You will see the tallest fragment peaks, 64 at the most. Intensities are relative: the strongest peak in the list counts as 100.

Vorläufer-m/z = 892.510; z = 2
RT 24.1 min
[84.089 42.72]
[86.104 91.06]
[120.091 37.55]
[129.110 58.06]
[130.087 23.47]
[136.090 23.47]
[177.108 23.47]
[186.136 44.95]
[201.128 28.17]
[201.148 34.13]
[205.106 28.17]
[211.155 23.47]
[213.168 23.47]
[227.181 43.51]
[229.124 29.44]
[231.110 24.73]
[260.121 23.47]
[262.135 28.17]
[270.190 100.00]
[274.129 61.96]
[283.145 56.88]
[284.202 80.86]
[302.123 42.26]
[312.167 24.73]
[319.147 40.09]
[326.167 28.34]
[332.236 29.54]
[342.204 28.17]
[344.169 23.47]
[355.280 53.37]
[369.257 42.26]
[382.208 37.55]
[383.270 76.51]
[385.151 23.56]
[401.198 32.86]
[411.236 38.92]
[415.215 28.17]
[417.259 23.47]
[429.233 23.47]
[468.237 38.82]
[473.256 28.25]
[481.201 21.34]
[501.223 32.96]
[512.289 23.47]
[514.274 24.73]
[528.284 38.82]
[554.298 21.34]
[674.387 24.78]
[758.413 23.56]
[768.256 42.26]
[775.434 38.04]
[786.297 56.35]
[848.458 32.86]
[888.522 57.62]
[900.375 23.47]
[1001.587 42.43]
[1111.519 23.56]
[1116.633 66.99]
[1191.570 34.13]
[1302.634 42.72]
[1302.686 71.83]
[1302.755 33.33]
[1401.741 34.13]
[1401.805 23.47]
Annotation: {"130.087": "y1-17", "332.236": "y3", "383.270": "b4", "674.387": "y6", "758.413": "y7-17", "775.434": "y7", "888.522": "y8", "1001.587": "y9", "1116.633": "y10", "1401.805": "y12"}
Candidates, best first:
1. VGILVWDLITEVNGKK (fairly high)
Theoretical neutral mass: 1783.0244 Da
Explained intensity: 17%
Species: Helicobacter pylori
Precursor neutral mass: 1783.005 Da

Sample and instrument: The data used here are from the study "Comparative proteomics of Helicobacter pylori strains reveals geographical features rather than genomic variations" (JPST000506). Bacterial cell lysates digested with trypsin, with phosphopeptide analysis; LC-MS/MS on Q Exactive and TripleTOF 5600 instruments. Protease for the digest: trypsin.